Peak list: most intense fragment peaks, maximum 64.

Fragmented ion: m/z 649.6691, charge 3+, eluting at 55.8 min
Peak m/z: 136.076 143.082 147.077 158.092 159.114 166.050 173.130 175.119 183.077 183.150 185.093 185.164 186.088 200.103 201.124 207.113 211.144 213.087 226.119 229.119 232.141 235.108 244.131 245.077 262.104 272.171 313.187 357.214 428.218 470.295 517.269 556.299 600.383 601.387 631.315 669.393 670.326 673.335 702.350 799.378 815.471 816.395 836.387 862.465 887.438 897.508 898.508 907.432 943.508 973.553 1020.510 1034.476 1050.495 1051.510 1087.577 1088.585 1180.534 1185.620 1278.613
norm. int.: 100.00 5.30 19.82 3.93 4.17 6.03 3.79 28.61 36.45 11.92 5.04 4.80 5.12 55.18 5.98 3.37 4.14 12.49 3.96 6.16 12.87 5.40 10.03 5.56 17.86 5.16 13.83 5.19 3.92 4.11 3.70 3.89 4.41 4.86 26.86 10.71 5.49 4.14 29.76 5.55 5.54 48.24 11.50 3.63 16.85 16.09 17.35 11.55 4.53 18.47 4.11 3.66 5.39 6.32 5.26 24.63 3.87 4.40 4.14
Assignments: [(147.077, "y1+"), (262.104, "y2+"), (517.269, "y4+"), (631.315, "y5+"), (702.350, "y6+"), (816.395, "y7+"), (887.438, "y8+"), (1050.495, "y9+"), (1278.613, "y11+"), (200.103, "b2+"), (313.187, "b3+"), (428.218, "b4+"), (669.393, "b6+"), (897.508, "b8+"), (245.077, "y2-NH3+"), (799.378, "y7-NH3+"), (183.077, "b2-NH3+"), (158.092, "internal AN-CO"), (186.088, "internal AN"), (201.124, "internal LD-CO"), (207.113, "internal YA-CO"), (229.119, "internal LD"), (235.108, "internal YA"), (244.131, "internal DK"), (357.214, "internal LDK"), (470.295, "internal LDKI"), (136.076, "Y immonium"), (898.508, "b8+ isotope")]
Assignment: AQLDKIVEYANANRVDQ
Estimated confidence: secure, 99%
Mods: none | Formula: C83H135N25O29 | Monoisotopic mass: 1945.9858 Da | Intensity explained: 67% | Cleavages seen: 12 of 16 | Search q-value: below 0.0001 | Precursor neutral mass: 1945.985 Da | Residues whose order the peaks leave open: A1-Q2, K5-I6, V7-E8, R14-V15

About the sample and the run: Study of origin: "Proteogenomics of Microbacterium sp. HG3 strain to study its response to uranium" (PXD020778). Sample origin: Microbacterium sp. Conditions of this sample: strain: HG3. Protease: trypsin. Mass spectrometer used: Q Exactive HF.